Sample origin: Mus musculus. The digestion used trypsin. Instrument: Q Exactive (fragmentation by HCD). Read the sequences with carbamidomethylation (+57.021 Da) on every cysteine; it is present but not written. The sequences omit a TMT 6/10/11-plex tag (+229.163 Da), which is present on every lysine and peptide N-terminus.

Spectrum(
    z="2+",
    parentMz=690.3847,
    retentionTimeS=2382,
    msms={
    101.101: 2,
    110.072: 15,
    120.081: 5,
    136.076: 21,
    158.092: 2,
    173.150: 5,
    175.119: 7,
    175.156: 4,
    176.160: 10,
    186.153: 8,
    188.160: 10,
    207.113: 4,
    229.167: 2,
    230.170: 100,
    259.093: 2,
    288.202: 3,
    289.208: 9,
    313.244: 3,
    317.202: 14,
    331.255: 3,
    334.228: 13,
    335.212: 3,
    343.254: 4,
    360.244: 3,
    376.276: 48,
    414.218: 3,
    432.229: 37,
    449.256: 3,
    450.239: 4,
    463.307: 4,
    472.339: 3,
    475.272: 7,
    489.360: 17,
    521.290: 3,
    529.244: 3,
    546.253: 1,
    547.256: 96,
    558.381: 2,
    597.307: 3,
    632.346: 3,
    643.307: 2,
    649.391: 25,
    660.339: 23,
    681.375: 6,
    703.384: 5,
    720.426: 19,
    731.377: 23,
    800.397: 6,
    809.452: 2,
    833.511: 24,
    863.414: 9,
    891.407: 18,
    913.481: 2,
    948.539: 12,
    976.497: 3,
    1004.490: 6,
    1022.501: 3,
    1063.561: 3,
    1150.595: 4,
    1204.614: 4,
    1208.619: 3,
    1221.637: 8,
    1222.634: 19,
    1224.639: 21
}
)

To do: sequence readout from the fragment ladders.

The precursor at m/z 690.3847, charge 2+, has a neutral mass of 1378.755 Da.

y ions, from the C-terminus, starting at water plus a proton (19.018):
y1 376.276: +357.258 = K(+229.16)
y2 489.360: +113.084 = L/I
y3 649.391: +160.031 = C(+57.02)
y4 720.426: +71.035 = A
y5 833.511: +113.085 = L/I
y6 948.539: +115.028 = D
y7 1063.561: +115.022 = D
Subtract the last y ion from the whole peptide (MH+): 316.20 = S with the terminal +229.16

b ladder (N-terminus first), start = proton (1.007):
b1 317.202: +316.195 = S with the terminal +229.16
b2 432.229: +115.027 = D
b3 547.256: +115.027 = D
b4 660.339: +113.083 = L/I
b5 731.377: +71.038 = A
b6 891.407: +160.030 = C(+57.02)
b7 1004.490: +113.083 = L/I
Last b -> MH+ - H2O (whole peptide): 357.26 = K(+229.16)

SDDLACLK is the matched peptide, and its calculated mass is 1378.753 Da. These steps cannot tell L from I.

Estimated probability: 99%
Ions assigned: whole tag at 230.170; b3 at 547.256; y1 at 376.276; b2 at 432.229; y3 at 649.391; y5 at 833.511; b4 at 660.339; b5 at 731.377; y4 at 720.426; b6 at 891.407; y2 at 489.360; b1 at 317.202; y6 at 948.539; a6 at 863.414; a1 at 289.208; b7 at 1004.490; precursor-H2O^2 at 681.375; a5 at 703.384; b3-H2O at 529.244; a4 at 632.346; y7 at 1063.561; b2-H2O at 414.218; a7 at 976.497